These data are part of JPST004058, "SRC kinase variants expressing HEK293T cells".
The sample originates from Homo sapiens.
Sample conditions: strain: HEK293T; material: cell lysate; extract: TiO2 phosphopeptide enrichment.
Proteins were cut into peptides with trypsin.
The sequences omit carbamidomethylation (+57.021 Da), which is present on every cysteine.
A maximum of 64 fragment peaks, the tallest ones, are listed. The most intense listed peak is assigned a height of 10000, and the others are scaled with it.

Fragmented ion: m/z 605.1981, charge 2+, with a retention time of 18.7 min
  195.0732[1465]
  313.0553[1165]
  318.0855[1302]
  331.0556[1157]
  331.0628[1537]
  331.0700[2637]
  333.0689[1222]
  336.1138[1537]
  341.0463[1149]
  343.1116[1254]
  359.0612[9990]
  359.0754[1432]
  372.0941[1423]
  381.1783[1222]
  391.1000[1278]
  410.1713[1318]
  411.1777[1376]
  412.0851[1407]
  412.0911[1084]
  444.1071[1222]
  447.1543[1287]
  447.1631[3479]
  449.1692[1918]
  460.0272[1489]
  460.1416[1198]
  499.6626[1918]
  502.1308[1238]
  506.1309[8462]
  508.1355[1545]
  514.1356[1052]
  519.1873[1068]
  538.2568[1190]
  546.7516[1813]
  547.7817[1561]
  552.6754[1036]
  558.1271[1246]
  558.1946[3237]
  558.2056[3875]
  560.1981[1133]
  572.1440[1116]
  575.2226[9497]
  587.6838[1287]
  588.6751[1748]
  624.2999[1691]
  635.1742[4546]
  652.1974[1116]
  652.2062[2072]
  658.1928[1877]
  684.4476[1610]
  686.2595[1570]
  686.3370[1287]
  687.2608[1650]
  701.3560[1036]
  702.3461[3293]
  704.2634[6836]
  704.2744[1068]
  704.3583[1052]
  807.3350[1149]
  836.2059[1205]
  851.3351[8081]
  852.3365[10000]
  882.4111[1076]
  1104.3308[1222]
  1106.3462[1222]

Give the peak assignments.
359.0612,b2
575.2226,y4
506.1309,b3
851.3351,y6
704.2634,y5
635.1742,b4
447.1631,y3
558.1946,y4-NH3
331.0700,a2
686.2595,y5-H2O
372.0941,internal QY(+79.97)

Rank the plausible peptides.
DY(+79.97)FEQY(+79.97)GK
Chance of being right: 0.99
Alternatives: none